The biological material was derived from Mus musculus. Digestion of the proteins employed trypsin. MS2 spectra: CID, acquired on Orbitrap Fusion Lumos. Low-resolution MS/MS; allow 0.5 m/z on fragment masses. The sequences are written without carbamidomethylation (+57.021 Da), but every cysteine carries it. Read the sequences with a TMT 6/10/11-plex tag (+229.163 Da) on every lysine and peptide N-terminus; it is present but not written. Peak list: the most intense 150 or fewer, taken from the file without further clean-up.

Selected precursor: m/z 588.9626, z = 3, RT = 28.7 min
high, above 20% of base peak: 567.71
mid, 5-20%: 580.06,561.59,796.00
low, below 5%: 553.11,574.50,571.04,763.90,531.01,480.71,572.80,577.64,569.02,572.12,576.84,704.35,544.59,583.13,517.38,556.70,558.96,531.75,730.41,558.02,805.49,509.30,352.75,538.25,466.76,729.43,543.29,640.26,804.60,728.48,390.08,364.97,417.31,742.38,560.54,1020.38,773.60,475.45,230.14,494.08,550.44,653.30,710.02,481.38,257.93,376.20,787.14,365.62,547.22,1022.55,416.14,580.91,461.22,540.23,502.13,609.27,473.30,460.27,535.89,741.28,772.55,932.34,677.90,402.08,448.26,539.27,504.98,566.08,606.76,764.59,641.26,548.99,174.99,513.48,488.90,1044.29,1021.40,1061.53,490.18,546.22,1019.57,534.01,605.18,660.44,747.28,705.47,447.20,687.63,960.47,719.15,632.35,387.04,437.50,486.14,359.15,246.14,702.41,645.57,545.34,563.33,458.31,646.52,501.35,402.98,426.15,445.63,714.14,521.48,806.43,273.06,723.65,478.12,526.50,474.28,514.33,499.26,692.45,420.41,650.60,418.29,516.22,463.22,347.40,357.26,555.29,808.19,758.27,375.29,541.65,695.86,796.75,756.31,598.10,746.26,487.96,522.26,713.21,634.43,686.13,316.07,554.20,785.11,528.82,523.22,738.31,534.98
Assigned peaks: b7^2 (480.71), b9-H2O^2 (571.04), b9^2 (580.06), prec-H2O^3 (583.13), y6 (704.35), y6 iso1 (705.47), b13^2 (796.00)
Candidates, best first: {"REGTGTETPM[+15.9949]IGDR": 0.99}
Molecular formula: C68[13C]4H122N21[15N]O27S
Calculated mass: 1763.8675 Da
Error: -0.9 ppm
Bonds covered: 4 of 13
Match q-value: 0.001
From protein: Peptidyl-prolyl cis-trans isomerase FKBP4 (Fkbp4, P30416)